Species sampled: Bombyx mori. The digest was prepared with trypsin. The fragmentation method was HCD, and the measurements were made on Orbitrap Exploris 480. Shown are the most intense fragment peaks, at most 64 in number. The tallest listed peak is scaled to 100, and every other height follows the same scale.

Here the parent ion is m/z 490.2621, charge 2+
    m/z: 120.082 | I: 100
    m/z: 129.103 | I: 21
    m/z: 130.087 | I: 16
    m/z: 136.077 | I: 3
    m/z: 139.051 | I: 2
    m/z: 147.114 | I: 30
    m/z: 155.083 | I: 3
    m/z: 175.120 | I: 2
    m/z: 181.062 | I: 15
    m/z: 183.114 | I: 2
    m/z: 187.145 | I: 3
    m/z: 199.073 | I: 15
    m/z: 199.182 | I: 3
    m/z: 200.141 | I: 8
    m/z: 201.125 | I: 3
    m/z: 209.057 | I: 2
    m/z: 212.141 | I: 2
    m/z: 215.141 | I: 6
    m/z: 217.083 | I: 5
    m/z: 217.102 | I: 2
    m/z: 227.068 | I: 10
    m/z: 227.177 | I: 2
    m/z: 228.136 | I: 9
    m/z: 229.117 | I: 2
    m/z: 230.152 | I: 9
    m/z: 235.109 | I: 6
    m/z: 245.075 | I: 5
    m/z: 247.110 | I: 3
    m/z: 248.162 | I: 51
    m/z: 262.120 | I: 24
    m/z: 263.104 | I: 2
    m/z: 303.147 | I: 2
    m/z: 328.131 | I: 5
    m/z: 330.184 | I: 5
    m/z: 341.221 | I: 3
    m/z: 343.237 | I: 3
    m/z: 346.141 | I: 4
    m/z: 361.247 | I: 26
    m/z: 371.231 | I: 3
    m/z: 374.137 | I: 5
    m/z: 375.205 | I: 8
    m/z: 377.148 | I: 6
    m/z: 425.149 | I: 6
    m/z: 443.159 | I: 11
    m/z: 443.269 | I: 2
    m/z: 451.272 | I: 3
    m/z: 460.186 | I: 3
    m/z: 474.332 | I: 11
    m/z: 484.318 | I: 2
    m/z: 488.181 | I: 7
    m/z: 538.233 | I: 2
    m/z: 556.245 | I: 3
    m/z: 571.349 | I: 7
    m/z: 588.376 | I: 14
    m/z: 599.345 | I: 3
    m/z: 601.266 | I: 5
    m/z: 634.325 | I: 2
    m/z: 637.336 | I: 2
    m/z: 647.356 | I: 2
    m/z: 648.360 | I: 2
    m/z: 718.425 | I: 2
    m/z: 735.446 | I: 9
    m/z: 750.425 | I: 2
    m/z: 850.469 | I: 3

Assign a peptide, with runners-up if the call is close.
EDFNIITK
Match probability: 99%
Not ruled out: -

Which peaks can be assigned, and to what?
  120.082 imm(F)
  248.162 y2
  147.114 y1
  361.247 y3
  262.120 int(FN)
  129.103 y1-H2O
  130.087 y1-NH3
  588.376 y5
  474.332 y4
  227.068 b2-H2O
  228.136 int(NI)
  230.152 y2-H2O
  735.446 y6
  200.141 int(NI-CO)
  375.205 int(FNI)
  488.181 b4-H2O
  571.349 y5-NH3
  377.148 int(DFN)
  215.141 int(IT)
  235.109 int(DF-CO)
  601.266 b5-H2O
  374.137 b3-H2O
  217.083 a2
  199.182 int(II-CO)
  187.145 int(IT-CO)
  341.221 int(NII)
  343.237 y3-H2O
  850.469 y7
  227.177 int(II)
  263.104 int(DF)
  718.425 y6-NH3

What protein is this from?
Apolipophorins (A0A8R2AHC4), residues 1245 to 1252 (shared; other genes: 2).

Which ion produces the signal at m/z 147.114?
That's y1 at m/z 147.114, in other words the last residue (K), charge 1+.

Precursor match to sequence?
Against the calculated m/z of 490.2584, the error is +7.6 ppm.

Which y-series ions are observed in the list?
y1, y2, y3, y4, y5, y6 and y7.